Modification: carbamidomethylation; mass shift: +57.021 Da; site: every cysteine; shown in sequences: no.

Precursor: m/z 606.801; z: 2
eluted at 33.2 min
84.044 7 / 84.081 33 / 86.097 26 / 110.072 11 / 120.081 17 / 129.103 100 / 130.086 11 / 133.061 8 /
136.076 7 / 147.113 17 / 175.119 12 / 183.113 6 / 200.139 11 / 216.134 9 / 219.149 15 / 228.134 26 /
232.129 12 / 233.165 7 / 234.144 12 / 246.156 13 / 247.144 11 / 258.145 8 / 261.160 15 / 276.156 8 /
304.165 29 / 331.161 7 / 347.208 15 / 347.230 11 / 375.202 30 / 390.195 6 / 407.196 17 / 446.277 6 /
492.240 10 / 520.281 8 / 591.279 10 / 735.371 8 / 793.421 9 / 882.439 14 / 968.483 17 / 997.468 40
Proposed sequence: SKDFSQIMEK (99%)
Modified residues: none
Formula: C52H85N13O18S
Calculated monoisotopic mass: 1211.5856 Da
Intensity explained: 52%
Cleavages seen: 7 of 9
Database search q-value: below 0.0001
Explained peaks:
imm. E-H2O: 84.044
imm. K-NH3: 84.081
imm. L/I: 86.097
imm. F: 120.081
y1-H2O: 129.103
y1-NH3: 130.086
y1: 147.113
b2: 216.134
y2-H2O: 258.145
y2: 276.156
b3: 331.161
y3: 407.196
y4: 520.281
y6: 735.371
y7: 882.439
y8: 997.468

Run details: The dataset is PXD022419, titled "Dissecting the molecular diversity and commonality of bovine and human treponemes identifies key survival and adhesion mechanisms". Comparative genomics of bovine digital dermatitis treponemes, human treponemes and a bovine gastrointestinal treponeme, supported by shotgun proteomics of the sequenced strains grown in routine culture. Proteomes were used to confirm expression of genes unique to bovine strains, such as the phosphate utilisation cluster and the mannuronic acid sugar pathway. Conditions of this sample: organism: Treponema phagedenis; material: cell pellet. The enzyme used for digestion was trypsin. Instrument used: Q Exactive.